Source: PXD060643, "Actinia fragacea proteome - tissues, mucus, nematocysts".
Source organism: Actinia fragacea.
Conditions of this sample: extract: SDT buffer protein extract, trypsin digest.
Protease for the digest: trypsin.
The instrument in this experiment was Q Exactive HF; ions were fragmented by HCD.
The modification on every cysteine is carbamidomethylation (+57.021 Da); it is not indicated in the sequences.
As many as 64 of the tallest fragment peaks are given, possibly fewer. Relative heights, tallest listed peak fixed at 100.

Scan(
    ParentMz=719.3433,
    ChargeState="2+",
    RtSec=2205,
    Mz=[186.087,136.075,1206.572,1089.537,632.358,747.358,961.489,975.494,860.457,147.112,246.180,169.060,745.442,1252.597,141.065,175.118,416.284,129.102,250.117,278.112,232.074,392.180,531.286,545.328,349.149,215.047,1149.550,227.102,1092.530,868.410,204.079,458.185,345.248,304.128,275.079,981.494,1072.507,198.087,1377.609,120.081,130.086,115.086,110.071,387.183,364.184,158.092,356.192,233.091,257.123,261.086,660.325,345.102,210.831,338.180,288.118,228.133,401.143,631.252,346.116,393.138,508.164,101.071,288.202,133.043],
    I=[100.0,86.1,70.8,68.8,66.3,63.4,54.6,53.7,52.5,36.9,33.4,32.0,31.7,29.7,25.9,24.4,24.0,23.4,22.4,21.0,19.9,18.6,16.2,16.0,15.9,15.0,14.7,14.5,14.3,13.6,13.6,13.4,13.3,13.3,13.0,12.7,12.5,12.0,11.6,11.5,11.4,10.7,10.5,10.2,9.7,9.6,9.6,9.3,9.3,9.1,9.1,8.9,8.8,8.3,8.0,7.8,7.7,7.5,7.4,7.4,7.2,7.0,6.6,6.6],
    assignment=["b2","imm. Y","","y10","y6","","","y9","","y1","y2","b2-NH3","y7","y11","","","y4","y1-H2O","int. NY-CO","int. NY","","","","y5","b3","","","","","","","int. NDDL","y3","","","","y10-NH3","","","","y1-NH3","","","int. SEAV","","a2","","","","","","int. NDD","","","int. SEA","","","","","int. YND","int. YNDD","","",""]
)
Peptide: ANYNDDLSEAVVK (confidence 99%)
PTMs: none
Formula: C61H96N16O24
Calculated mass: 1436.6783 Da
Precursor error: -4.4 ppm
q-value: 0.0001
Measured neutral mass: 1436.672 Da
Peptide ends: one end was not made by the enzyme
Residues the ladder does not order: A1-N2